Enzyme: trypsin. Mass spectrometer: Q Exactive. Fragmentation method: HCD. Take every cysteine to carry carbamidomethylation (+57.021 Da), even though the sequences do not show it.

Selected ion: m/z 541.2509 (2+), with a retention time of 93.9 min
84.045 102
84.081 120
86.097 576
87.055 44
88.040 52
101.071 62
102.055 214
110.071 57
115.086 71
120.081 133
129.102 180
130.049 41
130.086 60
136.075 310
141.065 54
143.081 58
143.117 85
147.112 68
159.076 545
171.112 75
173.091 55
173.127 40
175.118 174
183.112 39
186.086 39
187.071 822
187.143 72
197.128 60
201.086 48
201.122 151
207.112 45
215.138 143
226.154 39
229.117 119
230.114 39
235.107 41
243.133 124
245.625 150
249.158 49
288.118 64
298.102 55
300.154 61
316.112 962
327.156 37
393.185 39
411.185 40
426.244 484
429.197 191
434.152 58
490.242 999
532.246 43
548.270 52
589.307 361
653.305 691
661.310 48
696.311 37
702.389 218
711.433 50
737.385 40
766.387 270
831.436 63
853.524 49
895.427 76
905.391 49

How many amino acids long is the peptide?
The peptide has 9 residues.

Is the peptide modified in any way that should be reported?
Yes, the peptide carries oxidation on M8.

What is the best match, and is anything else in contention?
1) DAELYPAM(ox)R: 0.99

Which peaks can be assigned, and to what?
175.12	y1
490.24	y4
245.63	y4(2+)
653.31	y5
327.16	y5(2+)
766.39	y6
895.43	y7
187.07	b2
316.11	b3
429.20	b4
426.24	y4-CH4SO
589.31	y5-CH4SO
702.39	y6-CH4SO
831.44	y7-CH4SO
298.10	b3-H2O
411.19	b4-H2O
88.04	a1
159.08	a2
288.12	a3
532.25	prec-H2O(2+)
173.09	int(AE-CO)
201.09	int(AE)
215.14	int(EL-CO)
243.13	int(EL)
84.05	imm. E-H2O
86.10	imm. L/I
102.06	imm. E
136.08	imm. Y

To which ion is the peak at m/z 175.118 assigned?
For m/z 175.118, the assignment is y1: the last residue (R), charge 1+.

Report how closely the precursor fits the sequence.
The m/z calculates to 541.2528, so the error is -3.5 ppm.

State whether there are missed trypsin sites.
None.

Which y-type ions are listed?
y1, y4, y5, y6 and y7.